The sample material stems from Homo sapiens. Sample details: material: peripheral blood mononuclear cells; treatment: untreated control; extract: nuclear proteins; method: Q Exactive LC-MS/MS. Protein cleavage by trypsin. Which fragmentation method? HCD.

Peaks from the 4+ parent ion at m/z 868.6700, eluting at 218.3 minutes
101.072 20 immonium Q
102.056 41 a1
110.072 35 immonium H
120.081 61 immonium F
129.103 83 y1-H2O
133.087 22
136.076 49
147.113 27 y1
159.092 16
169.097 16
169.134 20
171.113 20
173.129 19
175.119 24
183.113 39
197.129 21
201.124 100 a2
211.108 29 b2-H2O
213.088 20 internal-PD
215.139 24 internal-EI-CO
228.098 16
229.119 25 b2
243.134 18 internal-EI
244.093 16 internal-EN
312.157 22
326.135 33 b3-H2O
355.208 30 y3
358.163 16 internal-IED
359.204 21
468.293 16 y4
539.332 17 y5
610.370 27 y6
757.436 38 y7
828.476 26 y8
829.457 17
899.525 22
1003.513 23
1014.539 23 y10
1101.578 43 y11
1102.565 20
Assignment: EVDLQSLKGSPDEENEEIEDLSDAAFAALHAK as its M+1 isotope (0.90)
Elemental formula: C148H232N38O58
Calculated mass: 3469.6373 Da
Matched intensity: 66%
Protein match: KAT8 regulatory NSL complex subunit 1 (KANSL1, Q7Z3B3)
Protein positions: 892-923
Observed mass: 3470.651 Da (M+1 peak)
Stretches of unproven order: E1-V2, D3-L21, D23-A24, H30-A31